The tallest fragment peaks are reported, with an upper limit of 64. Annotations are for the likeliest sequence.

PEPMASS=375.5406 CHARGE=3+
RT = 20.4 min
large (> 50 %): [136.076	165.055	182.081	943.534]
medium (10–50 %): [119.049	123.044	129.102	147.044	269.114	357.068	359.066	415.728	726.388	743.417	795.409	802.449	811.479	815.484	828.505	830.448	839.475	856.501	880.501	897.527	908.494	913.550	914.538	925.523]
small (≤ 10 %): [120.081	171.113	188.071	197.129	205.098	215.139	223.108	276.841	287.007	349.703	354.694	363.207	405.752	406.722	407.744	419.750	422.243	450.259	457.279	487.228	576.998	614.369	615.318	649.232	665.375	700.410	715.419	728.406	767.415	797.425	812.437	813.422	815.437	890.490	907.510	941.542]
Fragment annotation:
| m/z | ion |
|---|---|
| 182.081 | y1 +Y |
| 269.114 | y2 +S |
| 129.102 | b2++ +KK |
| 614.369 | b5 +RNS |
| 743.417 | b6 +E |
| 856.501 | b7 +L |
| 943.534 | b8 +S |
| 726.388 | b6-NH3 |
| 363.207 | b6-H2O++ |
| 839.475 | b7-NH3 |
| 419.750 | b7-H2O++ |
| 925.523 | b8-H2O |
| 715.419 | a6 |
| 828.505 | a7 |
| 487.228 | int(RNSE) |
| 136.076 | imm(Y) |
Rank 1: KKRNSELSY
Confidence in the match: 0.99
Other possibilities: none
Mods: none
Elemental formula: C48H81N15O16
Precursor error: +1.2 ppm
Matched intensity: 49%
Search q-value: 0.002
Order not fixed by the main ion series: R3-S5

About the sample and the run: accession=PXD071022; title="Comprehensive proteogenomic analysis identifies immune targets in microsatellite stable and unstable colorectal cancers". Sample species: Homo sapiens. Sample conditions: material: primary tumor tissue (colon); clinical group: colorectal adenocarcinoma; extract: HLA class I peptides (W6/32 immunoprecipitation). The peptides under study were measured in the absence of a protease digestion step. The mass spectrometer used for acquisition was Orbitrap Ascend.